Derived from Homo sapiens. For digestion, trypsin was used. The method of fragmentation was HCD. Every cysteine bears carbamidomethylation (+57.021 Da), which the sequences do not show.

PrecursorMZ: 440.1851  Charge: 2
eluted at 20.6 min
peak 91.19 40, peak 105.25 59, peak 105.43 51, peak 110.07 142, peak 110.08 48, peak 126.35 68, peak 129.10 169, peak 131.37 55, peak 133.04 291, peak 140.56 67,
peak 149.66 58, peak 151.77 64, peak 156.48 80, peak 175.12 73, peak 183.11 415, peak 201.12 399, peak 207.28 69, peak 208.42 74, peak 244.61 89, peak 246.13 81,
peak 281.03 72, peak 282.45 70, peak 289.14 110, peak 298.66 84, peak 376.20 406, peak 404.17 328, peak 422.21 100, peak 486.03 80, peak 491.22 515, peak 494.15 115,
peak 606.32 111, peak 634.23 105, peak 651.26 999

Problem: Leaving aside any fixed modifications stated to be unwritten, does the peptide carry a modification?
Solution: The answer is no.

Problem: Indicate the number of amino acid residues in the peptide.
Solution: 7 amino acid residues.

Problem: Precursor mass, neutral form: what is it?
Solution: The value is 878.356 Da, the product of (m/z − 1.00728) and 2.

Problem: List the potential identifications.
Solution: EVCDNSR [95%]

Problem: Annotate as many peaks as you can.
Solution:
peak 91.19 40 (?), peak 105.25 59 (?), peak 105.43 51 (?), peak 110.07 142 (?), peak 110.08 48 (?), peak 126.35 68 (?), peak 129.10 169 (?), peak 131.37 55 (?), peak 133.04 291 (imm(C(cam))), peak 140.56 67 (?),
peak 149.66 58 (?), peak 151.77 64 (?), peak 156.48 80 (?), peak 175.12 73 (y1), peak 183.11 415 (?), peak 201.12 399 (a2), peak 207.28 69 (?), peak 208.42 74 (?), peak 244.61 89 (?), peak 246.13 81 (?),
peak 281.03 72 (?), peak 282.45 70 (?), peak 289.14 110 (?), peak 298.66 84 (?), peak 376.20 406 (y3), peak 404.17 328 (?), peak 422.21 100 (?), peak 486.03 80 (?), peak 491.22 515 (y4), peak 494.15 115 (?),
peak 606.32 111 (?), peak 634.23 105 (y5-NH3), peak 651.26 999 (y5)

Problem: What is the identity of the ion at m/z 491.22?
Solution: m/z 491.22 is assigned as y4, that is, the last 4 residues (DNSR), charge 1+.

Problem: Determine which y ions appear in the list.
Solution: y1, y3, y4 and y5.